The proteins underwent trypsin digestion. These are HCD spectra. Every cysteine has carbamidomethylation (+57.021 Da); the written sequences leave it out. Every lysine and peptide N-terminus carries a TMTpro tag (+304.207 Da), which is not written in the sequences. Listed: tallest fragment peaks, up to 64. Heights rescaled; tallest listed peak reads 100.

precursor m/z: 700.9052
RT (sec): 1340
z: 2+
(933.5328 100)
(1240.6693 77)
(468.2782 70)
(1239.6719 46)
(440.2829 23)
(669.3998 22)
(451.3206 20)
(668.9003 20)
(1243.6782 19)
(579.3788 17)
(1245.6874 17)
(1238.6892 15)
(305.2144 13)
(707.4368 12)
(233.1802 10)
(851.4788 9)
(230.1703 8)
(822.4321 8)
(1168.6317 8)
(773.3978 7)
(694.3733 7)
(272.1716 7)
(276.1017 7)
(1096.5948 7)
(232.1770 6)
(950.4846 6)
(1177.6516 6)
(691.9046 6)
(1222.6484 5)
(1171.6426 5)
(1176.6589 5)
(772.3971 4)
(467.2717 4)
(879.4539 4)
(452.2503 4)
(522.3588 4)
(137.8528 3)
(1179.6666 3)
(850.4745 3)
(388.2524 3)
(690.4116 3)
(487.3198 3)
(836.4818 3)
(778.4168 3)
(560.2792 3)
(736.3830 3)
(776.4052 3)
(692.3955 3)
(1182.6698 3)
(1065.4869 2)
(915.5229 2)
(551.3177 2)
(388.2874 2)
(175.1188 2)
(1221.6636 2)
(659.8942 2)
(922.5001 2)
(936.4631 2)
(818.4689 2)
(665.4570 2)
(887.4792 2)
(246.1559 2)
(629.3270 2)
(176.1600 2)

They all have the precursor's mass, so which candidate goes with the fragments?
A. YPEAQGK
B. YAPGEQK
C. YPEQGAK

Option C, YPEQGAK. Matches among the b and y ions: 8 for A, 7 for B and 12 for C.

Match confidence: confident, 99%
Annotation: {"933.5328": "y_6", "468.2782": "b_1", "440.2829": "a_1", "451.3206": "y_1", "579.3788": "y_3", "305.2144": "intact tag", "707.4368": "y_4", "822.4321": "b_4", "694.3733": "b_3", "950.4846": "b_6", "691.9046": "prec-H2O 2+", "467.2717": "y_6 2+", "879.4539": "b_5", "522.3588": "y_2", "690.4116": "y_4-NH3", "836.4818": "y_5", "692.3955": "prec-NH3 2+", "915.5229": "y_6-H2O", "922.5001": "a_6", "818.4689": "y_5-H2O"}